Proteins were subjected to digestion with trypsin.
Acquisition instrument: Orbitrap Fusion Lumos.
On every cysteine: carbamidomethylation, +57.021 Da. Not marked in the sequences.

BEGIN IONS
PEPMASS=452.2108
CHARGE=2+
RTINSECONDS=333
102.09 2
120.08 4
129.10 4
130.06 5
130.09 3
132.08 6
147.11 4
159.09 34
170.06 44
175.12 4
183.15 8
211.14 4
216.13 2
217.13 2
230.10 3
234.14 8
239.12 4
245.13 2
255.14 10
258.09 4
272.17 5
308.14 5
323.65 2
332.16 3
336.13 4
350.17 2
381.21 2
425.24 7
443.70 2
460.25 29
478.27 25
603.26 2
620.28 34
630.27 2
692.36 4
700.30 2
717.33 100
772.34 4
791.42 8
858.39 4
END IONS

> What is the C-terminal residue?
Arginine (R).

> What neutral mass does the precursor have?
A neutral mass of 902.407 Da follows from (m/z − 1.00728) × 2.

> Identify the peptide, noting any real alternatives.
WPCTSPR
Assignment confidence: high

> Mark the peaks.
159.09 imm(W)
175.12 y1
230.10 int. PC-CO
255.14 y2-NH3
258.09 int. PC
272.17 y2
350.17 y6-H2O^2
443.70 parent-NH3^2
460.25 y4
603.26 y5-NH3
620.28 y5
700.30 y6-NH3
717.33 y6

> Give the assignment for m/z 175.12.
The ion at m/z 175.12 is y1, corresponding to the last residue (R), charge 1+.